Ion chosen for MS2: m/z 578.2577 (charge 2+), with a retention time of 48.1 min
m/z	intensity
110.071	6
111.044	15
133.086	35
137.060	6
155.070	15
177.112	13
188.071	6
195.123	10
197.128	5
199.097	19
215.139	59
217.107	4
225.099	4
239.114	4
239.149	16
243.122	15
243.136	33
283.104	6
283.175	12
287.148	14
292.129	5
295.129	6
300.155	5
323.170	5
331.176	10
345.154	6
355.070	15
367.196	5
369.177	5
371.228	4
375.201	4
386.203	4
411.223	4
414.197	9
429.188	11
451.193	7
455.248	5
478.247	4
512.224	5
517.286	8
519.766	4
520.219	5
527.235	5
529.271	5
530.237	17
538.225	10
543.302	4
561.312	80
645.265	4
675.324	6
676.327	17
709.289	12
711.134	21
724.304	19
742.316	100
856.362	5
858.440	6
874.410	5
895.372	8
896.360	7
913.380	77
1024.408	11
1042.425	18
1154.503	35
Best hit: LEGNPDTHSW, near certain, 99%
Elemental formula: C50H70N14O18 | Monoisotopic mass: 1154.4993 Da | Error: +1.4 ppm | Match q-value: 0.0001 | Taxon: Homo sapiens | Precursor neutral mass: 1154.501 Da
Peak annotations: 110.07 [immonium H] | 215.14 [a2+] | 225.10 [internal HS] | 239.11 [internal TH] | 243.14 [b2+] | 292.13 [y2+] | 300.16 [b3+] | 386.20 [a4+] | 414.20 [b4+] | 429.19 [y3+] | 451.19 [internal PDTH] | 512.22 [y4-H2O+] | 530.24 [y4+] | 538.23 [internal PDTHS] | 645.27 [y5+] | 724.30 [y6-H2O+] | 742.32 [y6+] | 856.36 [y7+] | 895.37 [y8-H2O+] | 896.36 [y8-NH3+] | 913.38 [y8+] | 1024.41 [y9-H2O+] | 1042.43 [y9+]

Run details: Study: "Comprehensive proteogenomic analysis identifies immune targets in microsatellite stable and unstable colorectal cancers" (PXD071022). The sample comes from Homo sapiens. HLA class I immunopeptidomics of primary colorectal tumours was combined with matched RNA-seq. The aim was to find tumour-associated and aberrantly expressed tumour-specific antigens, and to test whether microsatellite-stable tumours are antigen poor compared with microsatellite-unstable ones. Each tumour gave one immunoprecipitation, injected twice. Protease treatment was omitted before the peptides were measured. Instrument = Orbitrap Ascend.